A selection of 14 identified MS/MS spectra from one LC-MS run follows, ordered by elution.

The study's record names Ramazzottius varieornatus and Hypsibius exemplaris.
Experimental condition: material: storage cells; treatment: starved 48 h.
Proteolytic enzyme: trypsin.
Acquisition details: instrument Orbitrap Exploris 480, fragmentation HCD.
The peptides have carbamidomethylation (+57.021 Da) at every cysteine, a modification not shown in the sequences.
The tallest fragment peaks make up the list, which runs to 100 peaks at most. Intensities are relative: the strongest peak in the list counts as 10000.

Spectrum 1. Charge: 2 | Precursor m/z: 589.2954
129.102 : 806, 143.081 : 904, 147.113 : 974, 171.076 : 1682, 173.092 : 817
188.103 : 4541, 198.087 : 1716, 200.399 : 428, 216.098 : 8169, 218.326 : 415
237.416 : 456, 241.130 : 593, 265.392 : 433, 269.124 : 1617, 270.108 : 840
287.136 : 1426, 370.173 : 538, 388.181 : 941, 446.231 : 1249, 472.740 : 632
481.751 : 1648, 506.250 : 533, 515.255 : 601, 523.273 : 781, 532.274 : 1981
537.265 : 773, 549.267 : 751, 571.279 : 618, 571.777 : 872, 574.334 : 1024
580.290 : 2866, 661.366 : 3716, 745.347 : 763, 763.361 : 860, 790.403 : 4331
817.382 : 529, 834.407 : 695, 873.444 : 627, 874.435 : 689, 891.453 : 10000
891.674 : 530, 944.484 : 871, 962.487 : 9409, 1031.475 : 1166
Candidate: NTATESGRVDK (almost certain)
Mass error: +2.3 ppm
Bond coverage: 8 of 10
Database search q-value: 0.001
Protein: Uncharacterized protein (RvY_06028-1, A0A1D1UX43)
Position in protein: 198-208
Organism: Ramazzottius varieornatus
Residues the ladder does not order: G7-R8, V9-D10
Matched peaks: 129.102 (y1-H2O) | 147.113 (y1) | 173.092 (internal-TA) | 188.103 (a2) | 198.087 (b2-H2O) | 216.098 (b2) | 269.124 (b3-H2O) | 270.108 (b3-NH3) | 287.136 (b3) | 370.173 (b4-H2O) | 388.181 (b4) | 446.231 (y8^2) | 472.740 (y9-H2O^2) | 481.751 (y9^2) | 523.273 (y10-H2O^2) | 532.274 (y10^2) | 574.334 (y5) | 580.290 (precursor-H2O^2) | 661.366 (y6) | 790.403 (y7) | 817.382 (b8) | 873.444 (y8-H2O) | 874.435 (y8-NH3) | 891.453 (y8) | 944.484 (y9-H2O) | 962.487 (y9) | 1031.475 (b10)

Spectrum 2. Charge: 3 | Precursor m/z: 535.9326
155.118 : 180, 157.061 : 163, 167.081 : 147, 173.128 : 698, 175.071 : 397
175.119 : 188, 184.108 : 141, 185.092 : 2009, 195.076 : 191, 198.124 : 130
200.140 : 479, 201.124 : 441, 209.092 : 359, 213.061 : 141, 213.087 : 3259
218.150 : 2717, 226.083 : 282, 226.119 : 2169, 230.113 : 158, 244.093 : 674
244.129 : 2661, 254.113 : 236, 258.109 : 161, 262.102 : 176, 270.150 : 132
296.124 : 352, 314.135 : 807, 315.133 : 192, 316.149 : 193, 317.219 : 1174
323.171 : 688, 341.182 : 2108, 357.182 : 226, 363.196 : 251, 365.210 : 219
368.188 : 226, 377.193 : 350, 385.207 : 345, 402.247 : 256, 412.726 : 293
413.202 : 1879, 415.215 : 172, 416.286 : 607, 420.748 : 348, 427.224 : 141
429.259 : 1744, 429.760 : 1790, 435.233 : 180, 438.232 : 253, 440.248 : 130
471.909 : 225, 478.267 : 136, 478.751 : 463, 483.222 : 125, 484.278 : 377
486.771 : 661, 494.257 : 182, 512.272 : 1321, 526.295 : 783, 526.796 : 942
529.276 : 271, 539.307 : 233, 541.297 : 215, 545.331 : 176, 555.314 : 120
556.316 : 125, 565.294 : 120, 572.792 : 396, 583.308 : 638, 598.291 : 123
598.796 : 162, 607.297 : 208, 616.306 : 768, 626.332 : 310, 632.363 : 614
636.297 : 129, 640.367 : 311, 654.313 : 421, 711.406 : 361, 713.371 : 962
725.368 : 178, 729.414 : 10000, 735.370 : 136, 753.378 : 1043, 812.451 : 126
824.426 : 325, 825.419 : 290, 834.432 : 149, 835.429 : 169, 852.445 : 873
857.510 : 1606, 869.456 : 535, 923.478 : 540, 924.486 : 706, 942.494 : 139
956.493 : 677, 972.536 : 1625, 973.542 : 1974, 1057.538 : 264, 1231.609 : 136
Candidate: SSSISSTSGVSSHGAVR (highly likely)
Mass error: +0.3 ppm
Bond coverage: 13 of 16
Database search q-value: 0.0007
Protein: Uncharacterized protein (RvY_18949-1, A0A1D1W7N0)
Position in protein: 822-838
Organism: Ramazzottius varieornatus
Residues the ladder does not order: G14-V16
Matched peaks: 157.061 (b2-H2O) | 175.071 (b2) | 175.119 (y1) | 244.093 (b3-H2O) | 262.102 (b3) | 357.182 (y7^2) | 402.247 (y4) | 435.233 (y9^2) | 478.751 (y10^2) | 529.276 (y11^2) | 539.307 (y5) | 572.792 (y12^2) | 607.297 (y13-H2O^2) | 616.306 (y13^2) | 626.332 (y6) | 713.371 (y7) | 812.451 (y8) | 852.445 (y9-NH3) | 869.456 (y9) | 956.493 (y10) | 1057.538 (y11) | 1231.609 (y13)

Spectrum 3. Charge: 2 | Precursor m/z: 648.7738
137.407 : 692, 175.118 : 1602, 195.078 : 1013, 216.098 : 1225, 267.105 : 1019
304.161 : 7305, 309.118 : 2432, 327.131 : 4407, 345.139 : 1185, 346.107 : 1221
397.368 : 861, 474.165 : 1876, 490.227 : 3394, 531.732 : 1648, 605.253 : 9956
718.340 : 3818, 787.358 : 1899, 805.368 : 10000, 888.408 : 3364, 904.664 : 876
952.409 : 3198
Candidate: ESQM[Oxidation]SIDADER (almost certain)
Mass error: +2.4 ppm
Bond coverage: 7 of 10
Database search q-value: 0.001
Protein: non-specific serine/threonine protein kinase (RvY_13219-1, A0A1D1VR66)
Position in protein: 486-496
Organism: Ramazzottius varieornatus
Residues the ladder does not order: E1-Q3, A8-D9
Matched peaks: 175.118 (y1) | 216.098 (internal-SQ) | 304.161 (y2) | 327.131 (b3-H2O) | 345.139 (b3) | 474.165 (b4-H2O) | 490.227 (y4) | 531.732 (y9-H2O^2) | 605.253 (y5) | 718.340 (y6) | 787.358 (y7-H2O) | 805.368 (y7) | 888.408 (y8-CH4SO) | 952.409 (y8)

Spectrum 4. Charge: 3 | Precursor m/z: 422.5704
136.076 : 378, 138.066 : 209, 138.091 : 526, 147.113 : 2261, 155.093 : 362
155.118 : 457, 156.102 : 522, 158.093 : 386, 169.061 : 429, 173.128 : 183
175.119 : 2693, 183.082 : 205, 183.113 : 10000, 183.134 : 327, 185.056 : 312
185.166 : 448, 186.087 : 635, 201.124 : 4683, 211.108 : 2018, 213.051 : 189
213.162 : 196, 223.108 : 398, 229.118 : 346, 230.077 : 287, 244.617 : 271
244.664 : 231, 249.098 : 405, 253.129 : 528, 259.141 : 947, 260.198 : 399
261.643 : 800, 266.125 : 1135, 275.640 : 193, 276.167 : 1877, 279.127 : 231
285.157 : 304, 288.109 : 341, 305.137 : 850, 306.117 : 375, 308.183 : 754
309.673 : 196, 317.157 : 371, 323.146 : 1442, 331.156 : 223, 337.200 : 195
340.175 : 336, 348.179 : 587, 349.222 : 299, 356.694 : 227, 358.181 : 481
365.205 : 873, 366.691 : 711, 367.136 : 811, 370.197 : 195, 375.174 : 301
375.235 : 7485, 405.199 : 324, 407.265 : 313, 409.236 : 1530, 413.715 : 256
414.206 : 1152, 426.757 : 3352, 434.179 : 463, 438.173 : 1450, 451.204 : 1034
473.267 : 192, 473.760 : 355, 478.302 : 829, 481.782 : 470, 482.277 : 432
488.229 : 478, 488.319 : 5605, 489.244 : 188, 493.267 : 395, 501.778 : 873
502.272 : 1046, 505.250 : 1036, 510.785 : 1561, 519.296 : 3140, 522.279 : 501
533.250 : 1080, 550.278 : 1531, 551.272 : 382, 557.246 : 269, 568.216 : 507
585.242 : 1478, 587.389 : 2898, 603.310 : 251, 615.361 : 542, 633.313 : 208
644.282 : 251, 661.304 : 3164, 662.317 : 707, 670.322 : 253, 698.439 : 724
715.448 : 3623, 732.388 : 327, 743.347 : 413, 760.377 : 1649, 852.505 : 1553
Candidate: EVGQHQVIVTR (almost certain)
Mass error: +0.5 ppm
Bond coverage: 8 of 10
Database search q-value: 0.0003
Protein: Calponin-homology (CH) domain-containing protein (RvY_05566-1, A0A1D1UVH0)
Position in protein: 1634-1644
Organism: Ramazzottius varieornatus
Residues the ladder does not order: E1-V2, G3-Q4
Matched peaks: 158.093 (y1-NH3) | 175.119 (y1) | 185.166 (internal-VI-CO) | 186.087 (internal-GQ) | 201.124 (a2) | 211.108 (b2-H2O) | 213.162 (internal-VI) | 229.118 (b2) | 244.664 (y4^2) | 259.141 (y2-NH3) | 266.125 (internal-QH) | 276.167 (y2) | 285.157 (internal-VGQ) | 323.146 (internal-GQH) | 331.156 (b6-H2O^2) | 349.222 (y6-H2O^2) | 375.235 (y3) | 426.757 (y7^2) | 451.204 (internal-GQHQ) | 481.782 (y8-H2O^2) | 482.277 (y8-NH3^2) | 488.319 (y4) | 510.785 (y9-NH3^2) | 519.296 (y9^2) | 533.250 (b5-H2O) | 587.389 (y5) | 661.304 (b6-H2O) | 715.448 (y6) | 760.377 (b7-H2O) | 852.505 (y7)

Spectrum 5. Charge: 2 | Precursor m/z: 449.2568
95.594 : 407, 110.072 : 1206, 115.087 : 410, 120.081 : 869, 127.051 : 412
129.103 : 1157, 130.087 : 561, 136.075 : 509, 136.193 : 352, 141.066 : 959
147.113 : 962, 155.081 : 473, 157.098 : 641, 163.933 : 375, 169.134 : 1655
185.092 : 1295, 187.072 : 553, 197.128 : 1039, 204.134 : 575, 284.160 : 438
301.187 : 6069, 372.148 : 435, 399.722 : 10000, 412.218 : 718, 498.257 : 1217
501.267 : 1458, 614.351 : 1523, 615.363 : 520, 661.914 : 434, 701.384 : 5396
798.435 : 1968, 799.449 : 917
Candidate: VPSLAEPGK (almost certain)
Mass error: +2.6 ppm
Bond coverage: 7 of 8
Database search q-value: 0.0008
Protein: Glutathione S-transferase omega (RvY_06283-1, A0A1D1V3I2)
Position in protein: 70-78
Organism: Ramazzottius varieornatus
Residues the ladder does not order: A5-E6
Matched peaks: 129.103 (y1-H2O) | 130.087 (y1-NH3) | 147.113 (y1) | 155.081 (internal-PG) | 157.098 (internal-PS-CO) | 169.134 (a2) | 185.092 (internal-PS) | 197.128 (b2) | 204.134 (y2) | 284.160 (b3) | 301.187 (y3) | 399.722 (y8^2) | 412.218 (y4-H2O) | 498.257 (internal-PSLAE) | 501.267 (y5) | 614.351 (y6) | 701.384 (y7) | 798.435 (y8)

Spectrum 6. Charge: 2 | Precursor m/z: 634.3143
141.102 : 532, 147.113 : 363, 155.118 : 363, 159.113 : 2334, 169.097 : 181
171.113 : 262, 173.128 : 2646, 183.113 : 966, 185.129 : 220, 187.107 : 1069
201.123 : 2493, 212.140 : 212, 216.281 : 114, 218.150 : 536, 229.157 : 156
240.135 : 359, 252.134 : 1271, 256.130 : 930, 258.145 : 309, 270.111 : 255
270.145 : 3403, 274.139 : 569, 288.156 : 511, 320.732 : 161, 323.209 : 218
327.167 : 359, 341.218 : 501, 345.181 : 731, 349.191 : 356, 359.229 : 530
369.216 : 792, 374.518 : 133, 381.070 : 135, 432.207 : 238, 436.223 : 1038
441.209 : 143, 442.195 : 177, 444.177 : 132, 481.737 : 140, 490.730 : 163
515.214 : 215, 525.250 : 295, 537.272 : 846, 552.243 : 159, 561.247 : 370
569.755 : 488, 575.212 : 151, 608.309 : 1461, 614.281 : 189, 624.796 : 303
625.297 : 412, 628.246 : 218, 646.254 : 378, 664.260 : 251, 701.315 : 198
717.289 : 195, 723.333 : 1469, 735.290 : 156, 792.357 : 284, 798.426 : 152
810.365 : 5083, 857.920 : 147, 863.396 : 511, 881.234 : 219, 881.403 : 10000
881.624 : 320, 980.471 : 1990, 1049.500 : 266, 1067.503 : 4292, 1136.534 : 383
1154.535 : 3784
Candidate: ISSVASDATSMAK (almost certain)
Mass error: +1.2 ppm
Bond coverage: 12 of 12
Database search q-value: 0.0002
Protein: Tardigrade-unique protein with predicted mitochondria targeting peptide 3 (ATPM3, A0A0E3VIU6)
Position in protein: 837-849
Organism: Ramazzottius varieornatus
Residues the ladder does not order: none
Matched peaks: 147.113 (y1) | 159.113 (internal-SV-CO) | 169.097 (internal-SV-H2O) | 171.113 (internal-VA) | 173.128 (a2) | 183.113 (b2-H2O) | 187.107 (internal-SV) | 201.123 (b2) | 218.150 (y2) | 240.135 (internal-SVA-H2O) | 256.130 (internal-SSV-H2O) | 258.145 (internal-SVA) | 270.145 (b3-H2O) | 274.139 (internal-SSV) | 288.156 (b3) | 349.191 (y3) | 369.216 (b4-H2O) | 436.223 (y4) | 441.209 (y9^2) | 481.737 (y10-H2O^2) | 525.250 (y11-H2O^2) | 537.272 (y5) | 608.309 (y6) | 723.333 (y7) | 792.357 (y8-H2O) | 810.365 (y8) | 863.396 (y9-H2O) | 881.403 (y9) | 980.471 (y10) | 1049.500 (y11-H2O) | 1067.503 (y11) | 1136.534 (y12-H2O) | 1154.535 (y12)

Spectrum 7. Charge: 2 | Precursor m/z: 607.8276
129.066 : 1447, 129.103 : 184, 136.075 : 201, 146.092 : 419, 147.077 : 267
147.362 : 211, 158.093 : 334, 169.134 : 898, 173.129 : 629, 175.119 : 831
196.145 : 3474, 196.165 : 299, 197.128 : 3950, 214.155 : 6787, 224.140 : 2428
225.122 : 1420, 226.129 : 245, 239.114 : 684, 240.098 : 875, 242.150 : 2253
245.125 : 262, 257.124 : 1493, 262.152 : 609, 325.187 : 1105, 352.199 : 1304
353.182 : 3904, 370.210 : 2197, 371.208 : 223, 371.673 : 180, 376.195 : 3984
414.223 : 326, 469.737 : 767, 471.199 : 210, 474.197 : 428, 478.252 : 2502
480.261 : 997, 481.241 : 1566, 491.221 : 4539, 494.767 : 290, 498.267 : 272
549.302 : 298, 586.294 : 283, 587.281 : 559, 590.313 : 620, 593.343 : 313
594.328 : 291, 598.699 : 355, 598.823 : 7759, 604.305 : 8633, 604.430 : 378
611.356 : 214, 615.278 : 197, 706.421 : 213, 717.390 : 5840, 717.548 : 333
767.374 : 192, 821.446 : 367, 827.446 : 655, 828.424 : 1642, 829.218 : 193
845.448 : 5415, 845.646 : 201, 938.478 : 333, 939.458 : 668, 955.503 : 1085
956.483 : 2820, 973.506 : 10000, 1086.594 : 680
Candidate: QIQQILDNSR (almost certain)
Mass error: -0.7 ppm
Bond coverage: 9 of 9
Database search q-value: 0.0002
Protein: NADP-dependent oxidoreductase domain-containing protein (RvY_08327-1, A0A1D1VDL3)
Position in protein: 171-180
Organism: Ramazzottius varieornatus
Residues the ladder does not order: none
Matched peaks: 158.093 (y1-NH3) | 175.119 (y1) | 214.155 (a2) | 224.140 (b2-H2O) | 225.122 (b2-NH3) | 242.150 (b2) | 245.125 (y2-NH3) | 257.124 (internal-QQ) | 262.152 (y2) | 352.199 (b3-H2O) | 353.182 (b3-NH3) | 370.210 (b3) | 376.195 (y3) | 414.223 (y7-H2O^2) | 474.197 (y4-NH3) | 478.252 (y8-H2O^2) | 480.261 (b4-H2O) | 481.241 (b4-NH3) | 491.221 (y4) | 498.267 (b4) | 586.294 (y5-H2O) | 587.281 (y5-NH3) | 593.343 (b5-H2O) | 594.328 (b5-NH3) | 598.823 (precursor-H2O^2) | 604.305 (y5) | 611.356 (b5) | 706.421 (b6-H2O) | 717.390 (y6) | 821.446 (b7-H2O) | 828.424 (y7-NH3) | 845.448 (y7) | 955.503 (y8-H2O) | 956.483 (y8-NH3) | 973.506 (y8) | 1086.594 (y9)

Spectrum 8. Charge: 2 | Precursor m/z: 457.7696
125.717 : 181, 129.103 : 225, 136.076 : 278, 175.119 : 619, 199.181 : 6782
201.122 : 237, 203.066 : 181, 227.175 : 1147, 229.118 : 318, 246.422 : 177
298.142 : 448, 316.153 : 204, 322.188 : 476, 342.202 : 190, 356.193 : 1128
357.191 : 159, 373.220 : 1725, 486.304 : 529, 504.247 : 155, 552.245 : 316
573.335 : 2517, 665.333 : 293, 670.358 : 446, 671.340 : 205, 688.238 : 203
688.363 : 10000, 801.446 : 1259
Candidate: LIDSLPTR (almost certain)
Mass error: +1.5 ppm
Bond coverage: 6 of 7
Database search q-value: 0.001
Protein: UDP-glucuronosyltransferase (RvY_16276-1, A0A1D1VXV6)
Position in protein: 105-112
Organism: Ramazzottius varieornatus
Residues the ladder does not order: P6-T7
Matched peaks: 175.119 (y1) | 199.181 (a2) | 201.122 (internal-SL) | 203.066 (internal-DS) | 227.175 (b2) | 229.118 (internal-ID) | 298.142 (internal-IDS-H2O) | 316.153 (internal-IDS) | 342.202 (b3) | 356.193 (y3-NH3) | 373.220 (y3) | 486.304 (y4) | 573.335 (y5) | 670.358 (y6-H2O) | 671.340 (y6-NH3) | 688.363 (y6) | 801.446 (y7)

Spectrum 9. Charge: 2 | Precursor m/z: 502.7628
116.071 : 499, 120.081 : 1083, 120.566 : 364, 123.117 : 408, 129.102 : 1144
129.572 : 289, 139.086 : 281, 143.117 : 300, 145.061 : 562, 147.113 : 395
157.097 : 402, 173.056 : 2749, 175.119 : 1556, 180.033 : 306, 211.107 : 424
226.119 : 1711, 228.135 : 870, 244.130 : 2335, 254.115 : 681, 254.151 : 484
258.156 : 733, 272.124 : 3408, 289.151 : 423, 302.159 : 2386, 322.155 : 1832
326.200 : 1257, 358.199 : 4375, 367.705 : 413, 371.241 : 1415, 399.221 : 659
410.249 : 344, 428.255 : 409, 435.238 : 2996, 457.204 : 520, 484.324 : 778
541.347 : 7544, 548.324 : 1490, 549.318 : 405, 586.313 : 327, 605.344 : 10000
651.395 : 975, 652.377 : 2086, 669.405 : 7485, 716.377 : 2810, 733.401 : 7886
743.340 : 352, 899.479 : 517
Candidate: DGVQGLLM[Oxidation]R (almost certain)
Mass error: -1.0 ppm
Bond coverage: 7 of 8
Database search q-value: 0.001
Protein: Aldose 1-epimerase (RvY_04795-1, A0A1D1UYG6)
Position in protein: 147-155
Organism: Ramazzottius varieornatus
Residues the ladder does not order: D1-G2
Matched peaks: 129.102 (internal-GV-CO) | 145.061 (a2) | 157.097 (internal-GV) | 173.056 (b2) | 175.119 (y1) | 228.135 (internal-VQ) | 244.130 (a3) | 254.115 (b3-H2O) | 258.156 (y2-CH4SO) | 272.124 (b3) | 322.155 (y2) | 371.241 (y3-CH4SO) | 435.238 (y3) | 457.204 (b5) | 484.324 (y4-CH4SO) | 541.347 (y5-CH4SO) | 548.324 (y4) | 605.344 (y5) | 669.405 (y6-CH4SO) | 716.377 (y6-NH3) | 733.401 (y6)

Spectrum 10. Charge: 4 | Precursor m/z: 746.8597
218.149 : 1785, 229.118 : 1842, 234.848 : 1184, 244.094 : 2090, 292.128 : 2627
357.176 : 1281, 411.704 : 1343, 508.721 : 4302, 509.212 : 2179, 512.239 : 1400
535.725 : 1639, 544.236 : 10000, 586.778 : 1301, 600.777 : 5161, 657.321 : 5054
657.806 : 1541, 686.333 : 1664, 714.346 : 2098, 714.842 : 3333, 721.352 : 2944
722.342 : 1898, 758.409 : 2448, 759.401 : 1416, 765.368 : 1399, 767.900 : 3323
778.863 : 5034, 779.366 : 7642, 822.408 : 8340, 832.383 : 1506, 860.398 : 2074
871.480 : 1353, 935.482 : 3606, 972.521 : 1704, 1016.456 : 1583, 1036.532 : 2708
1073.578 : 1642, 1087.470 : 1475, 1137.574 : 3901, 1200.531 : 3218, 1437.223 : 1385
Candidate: KYHM[Oxidation]NPNDAILGGEYQTTLTQDM[Oxidation]LAK (almost certain)
Mass error: +1.4 ppm
Bond coverage: 13 of 25
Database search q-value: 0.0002
Protein: Adenosine kinase (RvY_09442-1, A0A1D1VH95)
Position in protein: 43-68
Organism: Ramazzottius varieornatus
Residues the ladder does not order: K1-D8, Q21-L24, A25-K26
Matched peaks: 218.149 (y2) | 244.094 (internal-QD) | 292.128 (internal-YQ) | 357.176 (internal-LGGE) | 411.704 (y7^2) | 508.721 (b8^2) | 535.725 (b9-NH3^2) | 544.236 (b9^2) | 600.777 (b10^2) | 657.321 (b11^2) | 714.346 (b13^2) | 714.842 (y12^2) | 721.352 (y6) | 758.409 (y7-CH4SO) | 778.863 (b14^2) | 779.366 (y13^2) | 822.408 (y7) | 860.398 (b15^2) | 935.482 (y8) | 1016.456 (b18-H2O^2) | 1036.532 (y9) | 1073.578 (y10-CH4SO) | 1087.470 (b9) | 1137.574 (y10) | 1200.531 (b10)

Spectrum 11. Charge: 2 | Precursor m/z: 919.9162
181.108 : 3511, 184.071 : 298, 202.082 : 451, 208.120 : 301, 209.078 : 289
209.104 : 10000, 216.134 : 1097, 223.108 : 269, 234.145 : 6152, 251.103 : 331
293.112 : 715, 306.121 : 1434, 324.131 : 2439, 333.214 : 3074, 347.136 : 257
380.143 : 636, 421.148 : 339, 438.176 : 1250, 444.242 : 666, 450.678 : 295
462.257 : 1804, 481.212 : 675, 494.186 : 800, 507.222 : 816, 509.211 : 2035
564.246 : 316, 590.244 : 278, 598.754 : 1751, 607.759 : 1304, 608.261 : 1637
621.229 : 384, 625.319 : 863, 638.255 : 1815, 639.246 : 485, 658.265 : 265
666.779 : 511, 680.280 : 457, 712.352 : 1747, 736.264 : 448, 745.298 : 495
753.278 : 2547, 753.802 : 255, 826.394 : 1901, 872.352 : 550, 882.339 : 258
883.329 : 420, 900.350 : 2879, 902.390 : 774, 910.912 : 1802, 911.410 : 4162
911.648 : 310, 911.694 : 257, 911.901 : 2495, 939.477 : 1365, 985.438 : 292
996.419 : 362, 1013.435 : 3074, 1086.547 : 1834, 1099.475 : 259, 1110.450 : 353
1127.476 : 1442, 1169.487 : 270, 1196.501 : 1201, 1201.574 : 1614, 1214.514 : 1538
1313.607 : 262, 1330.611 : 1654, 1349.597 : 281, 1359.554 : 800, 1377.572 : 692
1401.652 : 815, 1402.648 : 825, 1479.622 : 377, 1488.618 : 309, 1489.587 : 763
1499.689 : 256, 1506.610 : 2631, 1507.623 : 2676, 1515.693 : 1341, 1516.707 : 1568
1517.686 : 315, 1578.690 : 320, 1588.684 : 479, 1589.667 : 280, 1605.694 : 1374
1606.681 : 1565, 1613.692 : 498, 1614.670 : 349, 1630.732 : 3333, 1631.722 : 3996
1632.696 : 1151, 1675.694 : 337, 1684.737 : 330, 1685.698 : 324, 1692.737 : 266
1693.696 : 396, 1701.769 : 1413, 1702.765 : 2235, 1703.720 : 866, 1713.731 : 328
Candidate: HADNAEDFLNSYEVSK (almost certain)
Mass error: +3.2 ppm
Bond coverage: 14 of 15
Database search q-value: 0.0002
Protein: Vitellogenin domain-containing protein (RvY_01091-1, A0A1D1UL60)
Position in protein: 2837-2852
Organism: Ramazzottius varieornatus
Residues the ladder does not order: S15-K16
Matched peaks: 181.108 (a2) | 184.071 (internal-NS-H2O) | 202.082 (internal-NS) | 209.104 (b2) | 216.134 (y2-H2O) | 223.108 (internal-SY-CO) | 234.145 (y2) | 251.103 (internal-SY) | 293.112 (internal-YE) | 306.121 (b3-H2O) | 324.131 (b3) | 333.214 (y3) | 380.143 (internal-SYE) | 421.148 (b4-NH3) | 438.176 (b4) | 444.242 (y4-H2O) | 450.678 (b8^2) | 462.257 (y4) | 481.212 (a5) | 494.186 (internal-NSYE) | 507.222 (b9^2) | 509.211 (b5) | 564.246 (b10^2) | 598.754 (b11-H2O^2) | 607.759 (b11^2) | 608.261 (b11^2 M+1) | 621.229 (b6-NH3) | 625.319 (y5) | 638.255 (b6) | 680.280 (b12-H2O^2) | 712.352 (y6) | 745.298 (b13-NH3^2) | 753.278 (b7) | 753.802 (b13^2) | 826.394 (y7) | 872.352 (a8) | 882.339 (b8-H2O) | 883.329 (b8-NH3) | 900.350 (b8) | 910.912 (precursor-H2O^2) | 911.410 (precursor-NH3^2) | 939.477 (y8) | 985.438 (a9) | 996.419 (b9-NH3) | 1013.435 (b9) | 1086.547 (y9) | 1099.475 (a10) | 1110.450 (b10-NH3) | 1127.476 (b10) | 1196.501 (b11-H2O) | 1201.574 (y10) | 1214.514 (b11) | 1313.607 (y11-NH3) | 1330.611 (y11) | 1359.554 (b12-H2O) | 1377.572 (b12) | 1401.652 (y12) | 1402.648 (y12 M+1) | 1488.618 (b13-H2O) | 1489.587 (b13-NH3) | 1506.610 (b13) | 1507.623 (b13 M+1) | 1515.693 (y13) | 1516.707 (y13 M+1) | 1605.694 (b14) | 1613.692 (y14-NH3) | 1630.732 (y14) | 1631.722 (y14 M+1) | 1675.694 (b15-NH3) | 1684.737 (y15-NH3) | 1701.769 (y15) | 1702.765 (y15 M+1)

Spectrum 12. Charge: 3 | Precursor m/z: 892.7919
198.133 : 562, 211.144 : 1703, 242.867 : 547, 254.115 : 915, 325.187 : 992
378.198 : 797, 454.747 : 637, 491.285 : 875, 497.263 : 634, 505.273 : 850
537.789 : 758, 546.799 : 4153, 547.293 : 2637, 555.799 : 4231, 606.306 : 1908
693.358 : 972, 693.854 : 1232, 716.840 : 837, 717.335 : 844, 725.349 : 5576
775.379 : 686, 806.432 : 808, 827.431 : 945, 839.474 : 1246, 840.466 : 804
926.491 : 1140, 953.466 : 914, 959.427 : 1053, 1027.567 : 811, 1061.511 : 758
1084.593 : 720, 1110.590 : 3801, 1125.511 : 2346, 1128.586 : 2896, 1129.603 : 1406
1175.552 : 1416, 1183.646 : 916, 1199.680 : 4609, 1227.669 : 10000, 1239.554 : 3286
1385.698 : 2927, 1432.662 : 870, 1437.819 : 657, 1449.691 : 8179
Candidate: VGGGIRGEISTTVPINGDM[Oxidation]TVDLSSGK (highly likely)
Mass error: +3.8 ppm
Bond coverage: 12 of 26
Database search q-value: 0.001
Protein: Vitellogenin (RvY_01318-1, A0A1D1UN12)
Position in protein: 1007-1033
Organism: Ramazzottius varieornatus
Residues the ladder does not order: V1-I9, P14-I15, G17-D18, T20-V21, S24-K27
Matched peaks: 211.144 (internal-PI) | 325.187 (internal-PIN) | 378.198 (y4) | 454.747 (b10-H2O^2) | 491.285 (y5) | 505.273 (b11-H2O^2) | 555.799 (b12-H2O^2) | 606.306 (y6) | 716.840 (y14-NH3^2) | 725.349 (y14^2) | 806.432 (y8) | 839.474 (b9) | 926.491 (b10) | 953.466 (y9) | 1027.567 (b11) | 1061.511 (y11-CH4SO) | 1110.590 (b12-H2O) | 1125.511 (y11) | 1128.586 (b12) | 1175.552 (y12-CH4SO) | 1199.680 (a13) | 1227.669 (b13) | 1239.554 (y12) | 1385.698 (y14-CH4SO) | 1432.662 (y14-NH3) | 1437.819 (b15) | 1449.691 (y14)

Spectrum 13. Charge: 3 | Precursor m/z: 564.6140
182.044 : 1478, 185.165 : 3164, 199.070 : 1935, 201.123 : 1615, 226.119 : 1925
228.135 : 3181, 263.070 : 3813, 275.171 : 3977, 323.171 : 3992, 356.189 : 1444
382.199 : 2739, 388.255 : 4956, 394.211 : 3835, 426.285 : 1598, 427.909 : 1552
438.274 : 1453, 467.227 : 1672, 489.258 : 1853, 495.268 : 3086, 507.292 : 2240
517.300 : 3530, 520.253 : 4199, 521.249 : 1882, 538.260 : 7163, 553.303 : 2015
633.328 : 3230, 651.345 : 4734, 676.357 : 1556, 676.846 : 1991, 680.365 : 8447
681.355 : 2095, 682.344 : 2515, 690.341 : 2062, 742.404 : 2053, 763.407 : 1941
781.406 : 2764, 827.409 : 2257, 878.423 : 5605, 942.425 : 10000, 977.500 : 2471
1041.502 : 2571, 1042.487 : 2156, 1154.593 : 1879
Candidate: SGPPQALVDM[Oxidation]YEIGAK (almost certain)
Mass error: -2.0 ppm
Bond coverage: 9 of 15
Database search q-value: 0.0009
Protein: transketolase (RvY_05085-1, A0A1D1V0K1)
Position in protein: 606-621
Organism: Ramazzottius varieornatus
Residues the ladder does not order: S1-Q5, G14-K16
Matched peaks: 201.123 (y2-NH3) | 226.119 (internal-PQ) | 263.070 (internal-DM[Oxidation]) | 275.171 (y3) | 323.171 (internal-PPQ) | 388.255 (y4) | 394.211 (internal-PPQA) | 467.227 (b5) | 507.292 (internal-PPQAL) | 517.300 (y5) | 520.253 (b6-H2O) | 521.249 (y9^2) | 538.260 (b6) | 633.328 (b7-H2O) | 651.345 (b7) | 680.365 (y6) | 827.409 (y7) | 878.423 (y8-CH4SO) | 942.425 (y8) | 977.500 (y9-CH4SO) | 1041.502 (y9) | 1154.593 (y10)

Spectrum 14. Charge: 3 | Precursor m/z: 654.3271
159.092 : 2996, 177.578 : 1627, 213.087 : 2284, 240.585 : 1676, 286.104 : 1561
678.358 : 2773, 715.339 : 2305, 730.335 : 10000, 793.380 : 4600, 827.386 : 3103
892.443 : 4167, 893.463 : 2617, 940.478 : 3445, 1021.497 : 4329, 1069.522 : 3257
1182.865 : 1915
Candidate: RIETDDPLEVDENFLR (highly likely)
Mass error: +2.9 ppm
Bond coverage: 6 of 15
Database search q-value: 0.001
Protein: Twinfilin (RvY_05211-1, A0A1D1UXX4)
Position in protein: 296-311
Organism: Ramazzottius varieornatus
Residues the ladder does not order: R1-D6, E12-R16
Matched peaks: 213.087 (internal-DP) | 678.358 (y5) | 730.335 (b6) | 793.380 (y6) | 827.386 (b7) | 892.443 (y7) | 940.478 (b8) | 1021.497 (y8) | 1069.522 (b9)